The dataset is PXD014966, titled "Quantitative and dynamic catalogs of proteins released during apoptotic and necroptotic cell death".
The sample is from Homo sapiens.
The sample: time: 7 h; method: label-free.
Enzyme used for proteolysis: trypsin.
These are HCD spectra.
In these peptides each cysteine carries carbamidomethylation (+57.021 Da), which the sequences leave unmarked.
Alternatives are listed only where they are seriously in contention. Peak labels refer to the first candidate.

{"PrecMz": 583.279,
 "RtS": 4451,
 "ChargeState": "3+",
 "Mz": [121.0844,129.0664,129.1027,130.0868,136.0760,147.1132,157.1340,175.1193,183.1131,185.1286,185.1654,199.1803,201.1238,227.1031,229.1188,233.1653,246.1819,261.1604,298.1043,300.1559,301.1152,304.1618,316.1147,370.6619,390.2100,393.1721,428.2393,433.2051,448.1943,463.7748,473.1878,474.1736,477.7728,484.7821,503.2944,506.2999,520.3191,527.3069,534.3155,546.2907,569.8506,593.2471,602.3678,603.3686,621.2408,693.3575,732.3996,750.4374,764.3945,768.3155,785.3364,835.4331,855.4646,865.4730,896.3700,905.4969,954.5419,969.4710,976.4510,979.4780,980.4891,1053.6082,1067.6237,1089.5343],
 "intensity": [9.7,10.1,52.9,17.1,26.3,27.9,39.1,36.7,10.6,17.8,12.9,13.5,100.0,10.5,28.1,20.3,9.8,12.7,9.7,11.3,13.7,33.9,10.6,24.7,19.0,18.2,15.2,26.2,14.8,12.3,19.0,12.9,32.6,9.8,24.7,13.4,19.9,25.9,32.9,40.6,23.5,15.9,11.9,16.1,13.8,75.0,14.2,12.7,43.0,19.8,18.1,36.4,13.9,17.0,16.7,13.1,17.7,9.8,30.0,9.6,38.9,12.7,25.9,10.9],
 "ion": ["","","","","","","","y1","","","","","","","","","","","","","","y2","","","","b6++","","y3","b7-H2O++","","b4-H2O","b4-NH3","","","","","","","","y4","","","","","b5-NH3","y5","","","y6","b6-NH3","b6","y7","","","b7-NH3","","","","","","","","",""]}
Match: QQD[-18.0106]HFFQAAFLEER (probable)
Calculated mass: 1746.8114 Da | Cleavages seen: 8 of 13 | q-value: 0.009 | Taxon: Homo sapiens | Order taken from the database: Q1-F6